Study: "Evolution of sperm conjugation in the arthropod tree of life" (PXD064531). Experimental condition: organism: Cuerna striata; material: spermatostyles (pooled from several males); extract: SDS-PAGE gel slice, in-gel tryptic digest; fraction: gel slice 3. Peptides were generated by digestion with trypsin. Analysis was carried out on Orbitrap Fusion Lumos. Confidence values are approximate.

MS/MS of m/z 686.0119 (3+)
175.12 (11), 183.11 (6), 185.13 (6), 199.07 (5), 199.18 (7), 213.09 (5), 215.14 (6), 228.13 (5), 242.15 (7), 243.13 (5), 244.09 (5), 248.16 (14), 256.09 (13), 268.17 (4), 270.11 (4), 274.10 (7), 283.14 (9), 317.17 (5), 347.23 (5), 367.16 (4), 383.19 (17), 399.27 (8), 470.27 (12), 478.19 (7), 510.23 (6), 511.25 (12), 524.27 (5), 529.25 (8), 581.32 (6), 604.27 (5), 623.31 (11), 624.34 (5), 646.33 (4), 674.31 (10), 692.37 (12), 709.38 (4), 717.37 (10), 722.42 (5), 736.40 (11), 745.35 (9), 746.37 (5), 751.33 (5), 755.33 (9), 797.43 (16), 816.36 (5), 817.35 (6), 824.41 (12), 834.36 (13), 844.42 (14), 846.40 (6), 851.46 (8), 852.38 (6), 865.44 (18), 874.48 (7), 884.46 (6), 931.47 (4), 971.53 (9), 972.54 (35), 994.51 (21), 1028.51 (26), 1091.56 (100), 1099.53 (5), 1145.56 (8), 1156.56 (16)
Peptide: QVSSYGETLPGLDQYAVTK
Conf.: 0.99
Molecular formula: C91H142N22O32
Monoisotopic mass: 2055.0161 Da
Matched intensity: 43%
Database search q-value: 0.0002
Protein match: T-complex protein 1 subunit theta (g.20739, A0A1B6H3H4)
Position in protein: 58-76
Stretches of unproven order: Q1-V2, S3-E7, G11-L12, Y15-A16, T18-K19
Interpreted peaks:
- y2+, 248.16
- y3+, 347.23
- y5+, 581.32
- y6+, 709.38
- y7+, 824.41
- y9+, 994.51
- y10+, 1091.56
- b2+, 228.13
- b7+, 751.33
- b8+, 852.38
- y6-NH3+, 692.37
- b6-H2O+, 604.27
- b8-H2O+, 834.36
- precursor++, 1028.51
- int. LPG, 268.17
- int. PGLD, 383.19
- int. DQYA, 478.19
- int. PGLDQ, 511.25
- int. PGLDQY, 674.31